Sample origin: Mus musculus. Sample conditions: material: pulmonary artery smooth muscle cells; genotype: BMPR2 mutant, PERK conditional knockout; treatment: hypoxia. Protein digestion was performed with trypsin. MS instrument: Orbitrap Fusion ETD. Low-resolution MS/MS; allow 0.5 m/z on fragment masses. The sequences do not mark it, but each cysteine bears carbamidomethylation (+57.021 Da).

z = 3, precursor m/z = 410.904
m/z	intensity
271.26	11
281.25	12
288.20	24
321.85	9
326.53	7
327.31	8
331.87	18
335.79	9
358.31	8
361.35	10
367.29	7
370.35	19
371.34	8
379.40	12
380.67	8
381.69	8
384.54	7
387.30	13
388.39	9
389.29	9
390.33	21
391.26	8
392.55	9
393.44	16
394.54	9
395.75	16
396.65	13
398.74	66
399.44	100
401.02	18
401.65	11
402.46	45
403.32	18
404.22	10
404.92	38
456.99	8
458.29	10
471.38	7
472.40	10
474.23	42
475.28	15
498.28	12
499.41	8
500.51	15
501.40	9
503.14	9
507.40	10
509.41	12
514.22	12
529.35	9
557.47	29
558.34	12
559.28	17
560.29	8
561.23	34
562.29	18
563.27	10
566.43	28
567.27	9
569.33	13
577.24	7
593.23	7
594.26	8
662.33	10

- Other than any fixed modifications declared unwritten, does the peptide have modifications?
  None to report.

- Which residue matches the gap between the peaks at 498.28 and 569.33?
  That is a gap of 71.05, so it matches alanine (A) (residue mass 71.04).

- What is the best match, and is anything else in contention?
  VNKGVATSWLR (almost certain)

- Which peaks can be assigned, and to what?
  - 288.20: y2
- 331.87: y5(2+)
- 335.79: b7(2+)
- 367.29: y6(2+)
- 379.40: b8(2+)
- 404.92: precursor-H2O(3+)
- 472.40: b9(2+)
- 474.23: y3
- 475.28: y3 iso1
- 498.28: b5
- 509.41: y9(2+)
- 561.23: y4
- 566.43: y10(2+)
- 569.33: b6
- 662.33: y5

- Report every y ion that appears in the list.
  y2, y3, y4, y5, y6, y9 and y10.